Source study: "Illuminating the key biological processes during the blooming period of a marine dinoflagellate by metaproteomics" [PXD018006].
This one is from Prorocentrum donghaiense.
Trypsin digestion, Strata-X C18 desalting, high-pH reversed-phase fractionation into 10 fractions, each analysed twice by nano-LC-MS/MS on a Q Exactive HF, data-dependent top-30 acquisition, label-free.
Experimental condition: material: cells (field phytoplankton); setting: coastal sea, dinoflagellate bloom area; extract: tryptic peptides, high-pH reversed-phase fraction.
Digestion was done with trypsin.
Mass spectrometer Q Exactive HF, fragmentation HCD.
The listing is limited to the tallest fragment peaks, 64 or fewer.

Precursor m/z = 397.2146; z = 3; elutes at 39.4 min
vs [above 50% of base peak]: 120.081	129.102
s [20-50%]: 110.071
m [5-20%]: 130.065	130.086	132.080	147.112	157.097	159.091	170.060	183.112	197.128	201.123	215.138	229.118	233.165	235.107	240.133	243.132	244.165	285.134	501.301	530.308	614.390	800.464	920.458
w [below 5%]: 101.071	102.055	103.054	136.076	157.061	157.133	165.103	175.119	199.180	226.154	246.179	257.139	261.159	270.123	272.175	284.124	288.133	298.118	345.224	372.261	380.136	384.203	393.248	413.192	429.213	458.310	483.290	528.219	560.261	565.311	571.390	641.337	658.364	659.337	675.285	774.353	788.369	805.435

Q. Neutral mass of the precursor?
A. 1188.622 Da = 3 × (m/z − 1.00728).

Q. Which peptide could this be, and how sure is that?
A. GVLDFQHFVK (prob. 90%)

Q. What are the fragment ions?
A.
147.11: y1
246.18: y2
393.25: y3
197.13: y3++
530.31: y4
658.36: y5
805.44: y6
920.46: y7
157.10: b2
130.09: y1-NH3
641.34: y5-NH3
129.10: a2
201.12: int(LD-CO)
229.12: int(LD)
257.14: int(HF-CO)
285.13: int(HF)
384.20: int(HFV)
413.19: int(FQH)
528.22: int(DFQH)
560.26: int(FQHF)
101.07: immonium Q
110.07: immonium H
120.08: immonium F